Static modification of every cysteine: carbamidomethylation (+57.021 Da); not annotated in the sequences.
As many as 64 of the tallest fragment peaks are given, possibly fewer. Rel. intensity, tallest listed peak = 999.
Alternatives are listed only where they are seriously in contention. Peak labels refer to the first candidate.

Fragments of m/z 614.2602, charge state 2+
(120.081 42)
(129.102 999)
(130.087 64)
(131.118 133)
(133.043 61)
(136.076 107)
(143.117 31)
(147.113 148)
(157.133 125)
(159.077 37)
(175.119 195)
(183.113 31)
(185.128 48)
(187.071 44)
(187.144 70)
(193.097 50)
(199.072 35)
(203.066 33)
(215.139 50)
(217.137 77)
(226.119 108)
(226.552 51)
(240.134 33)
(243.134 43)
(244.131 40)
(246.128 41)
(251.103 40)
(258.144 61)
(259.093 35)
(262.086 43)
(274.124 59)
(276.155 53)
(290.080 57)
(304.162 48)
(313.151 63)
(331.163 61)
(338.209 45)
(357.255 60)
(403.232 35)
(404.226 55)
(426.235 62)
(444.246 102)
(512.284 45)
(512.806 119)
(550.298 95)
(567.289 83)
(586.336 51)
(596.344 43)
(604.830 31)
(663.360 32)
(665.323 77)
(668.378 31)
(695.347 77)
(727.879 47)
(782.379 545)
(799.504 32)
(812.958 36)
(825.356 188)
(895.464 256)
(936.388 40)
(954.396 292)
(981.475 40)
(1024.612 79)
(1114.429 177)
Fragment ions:
175.12,y1 +R
304.16,y2 +E
403.23,y3 +V
550.30,y4 +F
665.32,y5 +D
825.36,y6 +C
954.40,y7 +E
1114.43,y8 +C
274.12,b2 +IC
936.39,y7-H2O
246.13,a2
120.08,immonium F
133.04,immonium C(cam)
ID: ICECDFVER, firm, 99%
Mods: only the fixed ones; Molecular formula: C50H78N14O18S2; Calculated mass: 1226.5060 Da; Error: -0.1 ppm; Bond coverage: 8 of 8; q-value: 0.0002; Neutral mass: 1226.506 Da

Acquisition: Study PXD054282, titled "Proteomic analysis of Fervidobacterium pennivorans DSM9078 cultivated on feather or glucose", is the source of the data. Sample from Fervidobacterium pennivorans DSM 9078. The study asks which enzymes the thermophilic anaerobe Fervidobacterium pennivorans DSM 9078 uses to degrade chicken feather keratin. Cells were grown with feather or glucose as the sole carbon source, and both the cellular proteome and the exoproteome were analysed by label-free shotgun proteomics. Sample details: strain: DSM 9078; genome: CP003260. Digested with trypsin. Spectra from Orbitrap Exploris 480.